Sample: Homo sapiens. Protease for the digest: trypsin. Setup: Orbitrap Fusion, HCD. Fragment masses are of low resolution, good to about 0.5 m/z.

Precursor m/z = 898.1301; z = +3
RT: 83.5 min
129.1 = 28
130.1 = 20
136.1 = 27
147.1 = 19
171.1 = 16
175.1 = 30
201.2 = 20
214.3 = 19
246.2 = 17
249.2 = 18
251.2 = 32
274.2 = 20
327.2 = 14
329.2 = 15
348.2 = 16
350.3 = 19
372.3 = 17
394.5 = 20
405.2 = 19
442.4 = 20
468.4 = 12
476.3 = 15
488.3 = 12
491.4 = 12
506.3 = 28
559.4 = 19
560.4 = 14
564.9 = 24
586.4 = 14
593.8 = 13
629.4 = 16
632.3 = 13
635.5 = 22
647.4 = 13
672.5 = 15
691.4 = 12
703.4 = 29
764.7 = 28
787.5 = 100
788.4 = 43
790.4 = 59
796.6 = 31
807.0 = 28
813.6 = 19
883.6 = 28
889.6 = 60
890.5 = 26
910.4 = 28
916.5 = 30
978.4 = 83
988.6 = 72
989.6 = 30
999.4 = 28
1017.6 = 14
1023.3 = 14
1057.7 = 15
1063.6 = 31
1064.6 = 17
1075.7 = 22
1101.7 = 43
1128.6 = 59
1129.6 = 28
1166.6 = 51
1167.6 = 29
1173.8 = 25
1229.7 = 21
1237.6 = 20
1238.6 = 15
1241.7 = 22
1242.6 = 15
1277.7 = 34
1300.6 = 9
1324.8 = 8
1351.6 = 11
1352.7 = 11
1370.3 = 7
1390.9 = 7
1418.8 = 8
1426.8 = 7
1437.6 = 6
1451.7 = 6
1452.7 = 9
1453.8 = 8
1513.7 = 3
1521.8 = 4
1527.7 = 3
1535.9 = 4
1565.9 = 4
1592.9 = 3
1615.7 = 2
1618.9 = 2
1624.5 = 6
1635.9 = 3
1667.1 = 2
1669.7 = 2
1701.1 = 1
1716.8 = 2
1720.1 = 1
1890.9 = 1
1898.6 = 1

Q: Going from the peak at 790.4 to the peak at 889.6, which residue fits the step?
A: With a residue mass of 99.1, valine (V) matches the gap of 99.2.

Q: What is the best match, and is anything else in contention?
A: IHVGYKDLMENYQIVVSNLATER (high, 99%)

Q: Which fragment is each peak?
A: 136.1 is imm(Y) | 175.1 is y1 | 251.2 is b2 | 350.3 is b3 | 405.2 is y3 | 476.3 is y4 | 593.8 is b10++ | 703.4 is y6 | 787.5 is b13-H2O++ | 790.4 is y7 | 796.6 is b13++ | 813.6 is b7 | 889.6 is y8 | 890.5 is y8 M+1 | 988.6 is y9 | 989.6 is y9 M+1 | 1057.7 is b9 | 1101.7 is y10 | 1229.7 is y11 | 1300.6 is b11 | 1618.9 is y14-NH3 | 1635.9 is y14

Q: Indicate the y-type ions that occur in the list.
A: y1, y3, y4, y6, y7, y8, y9, y10, y11 and y14.

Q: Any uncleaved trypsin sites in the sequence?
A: The number of missed sites is 1: after K6.